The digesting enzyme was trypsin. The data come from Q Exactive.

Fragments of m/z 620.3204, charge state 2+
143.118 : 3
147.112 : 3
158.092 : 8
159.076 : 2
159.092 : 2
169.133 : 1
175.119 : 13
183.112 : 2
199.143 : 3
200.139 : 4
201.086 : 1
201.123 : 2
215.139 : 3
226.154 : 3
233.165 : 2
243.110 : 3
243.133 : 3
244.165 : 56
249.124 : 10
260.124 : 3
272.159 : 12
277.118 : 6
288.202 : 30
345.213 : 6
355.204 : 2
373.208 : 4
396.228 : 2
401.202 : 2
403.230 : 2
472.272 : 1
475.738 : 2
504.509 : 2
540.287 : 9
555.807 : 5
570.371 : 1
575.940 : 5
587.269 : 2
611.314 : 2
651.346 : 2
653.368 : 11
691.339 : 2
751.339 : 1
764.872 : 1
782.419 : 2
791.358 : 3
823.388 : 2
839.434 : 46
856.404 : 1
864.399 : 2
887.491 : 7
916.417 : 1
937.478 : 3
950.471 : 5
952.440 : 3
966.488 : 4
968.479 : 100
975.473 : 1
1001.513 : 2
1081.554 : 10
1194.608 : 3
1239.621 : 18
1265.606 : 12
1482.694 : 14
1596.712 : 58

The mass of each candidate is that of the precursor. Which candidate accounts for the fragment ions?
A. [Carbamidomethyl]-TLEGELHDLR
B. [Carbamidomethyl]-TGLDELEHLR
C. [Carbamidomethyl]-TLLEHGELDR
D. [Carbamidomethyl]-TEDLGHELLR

A, namely [Carbamidomethyl]-TLEGELHDLR. Series b and y, matched ions: 14 for A, 5 for B, 7 for C and 5 for D.

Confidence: 85%
Fragment ions: 158.09: y1-NH3+, 159.08: b1+, 175.12: y1+, 215.14: internal-LE-CO, 243.13: internal-LE, 244.17: a2+, 272.16: b2+, 288.20: y2+, 373.21: a3+, 401.20: b3+, 403.23: y3+, 475.74: y8-H2O++, 540.29: y4+, 587.27: b5+, 611.31: precursor-H2O++, 653.37: y5+, 782.42: y6+, 839.43: y7+, 950.47: y8-H2O+, 952.44: b8+, 968.48: y8+, 1081.55: y9+